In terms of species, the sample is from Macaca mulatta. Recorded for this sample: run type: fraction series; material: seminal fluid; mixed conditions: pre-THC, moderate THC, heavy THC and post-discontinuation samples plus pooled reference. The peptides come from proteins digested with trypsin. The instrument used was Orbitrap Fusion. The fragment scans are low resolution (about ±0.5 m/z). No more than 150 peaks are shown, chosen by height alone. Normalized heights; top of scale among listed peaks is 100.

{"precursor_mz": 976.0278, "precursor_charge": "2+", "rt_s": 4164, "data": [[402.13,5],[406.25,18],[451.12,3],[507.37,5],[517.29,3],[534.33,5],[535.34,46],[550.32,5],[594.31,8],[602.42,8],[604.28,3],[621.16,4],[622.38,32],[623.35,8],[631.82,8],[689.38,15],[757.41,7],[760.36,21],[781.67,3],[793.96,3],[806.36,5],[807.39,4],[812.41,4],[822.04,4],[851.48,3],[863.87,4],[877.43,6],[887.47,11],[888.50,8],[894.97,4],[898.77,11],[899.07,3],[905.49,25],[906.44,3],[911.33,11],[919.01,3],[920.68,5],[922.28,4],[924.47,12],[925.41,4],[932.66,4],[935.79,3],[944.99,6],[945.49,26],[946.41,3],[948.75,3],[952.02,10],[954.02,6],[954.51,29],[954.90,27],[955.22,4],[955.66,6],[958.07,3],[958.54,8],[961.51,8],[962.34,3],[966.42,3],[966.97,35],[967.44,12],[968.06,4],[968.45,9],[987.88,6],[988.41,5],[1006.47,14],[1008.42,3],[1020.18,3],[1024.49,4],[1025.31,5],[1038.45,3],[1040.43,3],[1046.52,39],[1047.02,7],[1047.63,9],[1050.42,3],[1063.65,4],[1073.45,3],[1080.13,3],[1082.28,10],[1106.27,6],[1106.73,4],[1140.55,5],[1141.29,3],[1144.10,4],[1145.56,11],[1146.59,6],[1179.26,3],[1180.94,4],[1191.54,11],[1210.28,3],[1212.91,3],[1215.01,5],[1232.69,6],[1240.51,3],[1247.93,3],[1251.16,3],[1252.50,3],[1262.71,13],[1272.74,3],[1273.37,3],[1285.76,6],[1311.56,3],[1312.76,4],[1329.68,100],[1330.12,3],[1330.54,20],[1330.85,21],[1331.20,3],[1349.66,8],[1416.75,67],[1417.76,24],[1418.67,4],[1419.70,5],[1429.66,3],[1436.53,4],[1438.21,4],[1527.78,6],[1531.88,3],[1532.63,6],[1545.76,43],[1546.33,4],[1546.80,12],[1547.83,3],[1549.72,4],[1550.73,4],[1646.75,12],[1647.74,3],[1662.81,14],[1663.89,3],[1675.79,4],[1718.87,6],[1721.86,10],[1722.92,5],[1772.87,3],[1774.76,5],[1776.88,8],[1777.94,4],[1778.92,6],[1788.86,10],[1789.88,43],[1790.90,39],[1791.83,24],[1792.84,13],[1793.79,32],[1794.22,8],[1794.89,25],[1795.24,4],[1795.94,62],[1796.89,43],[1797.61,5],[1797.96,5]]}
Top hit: [TMTpro]-TESPSVTGQASSLLGGR - 99%
Modified residues: a TMTpro tag on the N-terminus
Theoretical neutral mass: 1950.0343 Da
Mass error: +3.5 ppm
Share of listed intensity explained: 44%
Fragment matches: {"406.25": "b1", "507.37": "a2", "517.29": "b2-H2O", "535.34": "b2", "594.31": "a3", "602.42": "y6", "604.28": "b3-H2O", "622.38": "b3", "623.35": "b3 13C", "689.38": "y7", "760.36": "y8", "806.36": "b5", "877.43": "a6", "887.47": "b6-H2O", "888.50": "y9", "905.49": "b6", "906.44": "b6 13C", "945.49": "y10", "946.41": "y10 13C", "966.97": "precursor-H2O²⁺", "1006.47": "b7", "1046.52": "y11", "1063.65": "b8", "1145.56": "y12", "1146.59": "y12 13C", "1191.54": "b9", "1232.69": "y13", "1262.71": "b10", "1329.68": "y14", "1349.66": "b11", "1416.75": "y15", "1417.76": "y15 13C", "1419.70": "b12-NH3", "1527.78": "y16-H2O", "1545.76": "y16", "1549.72": "b13", "1550.73": "b13 13C", "1662.81": "b14", "1663.89": "b14 13C", "1776.88": "b16", "1777.94": "b16 13C"}